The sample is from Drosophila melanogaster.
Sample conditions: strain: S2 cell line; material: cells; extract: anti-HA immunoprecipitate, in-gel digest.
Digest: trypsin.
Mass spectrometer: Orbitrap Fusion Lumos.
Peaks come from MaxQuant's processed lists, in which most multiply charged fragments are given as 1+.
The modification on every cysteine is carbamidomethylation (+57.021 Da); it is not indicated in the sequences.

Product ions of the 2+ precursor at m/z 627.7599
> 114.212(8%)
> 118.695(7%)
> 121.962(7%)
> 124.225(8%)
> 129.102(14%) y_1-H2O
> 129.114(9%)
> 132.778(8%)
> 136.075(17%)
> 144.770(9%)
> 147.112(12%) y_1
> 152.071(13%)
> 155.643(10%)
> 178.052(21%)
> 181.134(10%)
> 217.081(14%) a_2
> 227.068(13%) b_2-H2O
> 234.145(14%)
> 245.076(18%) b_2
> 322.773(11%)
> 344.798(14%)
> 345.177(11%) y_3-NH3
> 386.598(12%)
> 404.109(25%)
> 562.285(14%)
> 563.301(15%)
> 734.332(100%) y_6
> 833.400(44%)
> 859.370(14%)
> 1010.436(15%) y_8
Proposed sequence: DEFEENETNK
How sure: 0.90
Mods: none | Precursor mass error: +0.4 ppm | Share of listed intensity explained: 41% | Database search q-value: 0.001 | Protein's organism: Drosophila melanogaster | Order not fixed by the main ion series: D1-E2, F3-E4, E5-N9